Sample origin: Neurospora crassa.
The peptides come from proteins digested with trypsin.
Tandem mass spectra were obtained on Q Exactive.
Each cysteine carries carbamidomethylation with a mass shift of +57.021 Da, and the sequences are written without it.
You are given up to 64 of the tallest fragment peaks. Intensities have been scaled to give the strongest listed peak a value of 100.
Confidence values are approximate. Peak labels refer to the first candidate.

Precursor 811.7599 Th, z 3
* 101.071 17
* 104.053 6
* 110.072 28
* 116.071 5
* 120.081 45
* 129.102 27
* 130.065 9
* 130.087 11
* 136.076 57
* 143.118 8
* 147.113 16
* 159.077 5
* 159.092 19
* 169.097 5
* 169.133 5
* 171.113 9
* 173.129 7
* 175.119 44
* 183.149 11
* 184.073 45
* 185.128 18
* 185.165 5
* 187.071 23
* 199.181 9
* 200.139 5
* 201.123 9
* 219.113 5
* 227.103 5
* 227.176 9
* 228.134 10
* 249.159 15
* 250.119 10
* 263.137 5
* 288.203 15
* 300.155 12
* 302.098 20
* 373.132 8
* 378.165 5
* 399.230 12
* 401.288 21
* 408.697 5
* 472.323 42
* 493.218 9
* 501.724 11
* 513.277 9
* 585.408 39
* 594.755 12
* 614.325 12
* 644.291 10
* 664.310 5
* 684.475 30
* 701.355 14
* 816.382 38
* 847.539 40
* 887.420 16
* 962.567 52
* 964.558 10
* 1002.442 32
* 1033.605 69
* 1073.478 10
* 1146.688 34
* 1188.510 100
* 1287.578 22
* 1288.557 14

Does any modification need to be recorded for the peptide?
No modifications to list.

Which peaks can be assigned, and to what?
- y1, 175.119
- y2, 288.203
- y3, 401.288
- y4, 472.323
- y5, 585.408
- y6, 684.475
- y7, 847.539
- y8, 962.567
- y9, 1033.605
- y10, 1146.688
- b3, 399.230
- b4, 513.277
- b5, 614.325
- b6, 701.355
- b7, 816.382
- b7++, 408.697
- b8, 887.420
- b9, 1002.442
- b9++, 501.724
- b10, 1073.478
- b11, 1188.510
- b11++, 594.755
- b12, 1287.578
- b12++, 644.291
- b9-NH3++, 493.218
- int(DA-CO), 159.077
- int(LA), 185.128
- int(DA), 187.071
- int(LL-CO), 199.181
- int(LL), 227.176
- int(YV), 263.137
- int(LAD), 300.155
- int(DAD), 302.098
- int(DADA), 373.132
- int(DYV), 378.165
- immonium Y, 136.076

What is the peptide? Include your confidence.
RLENTSDADADVLADYVLALLR
Confidence: 99%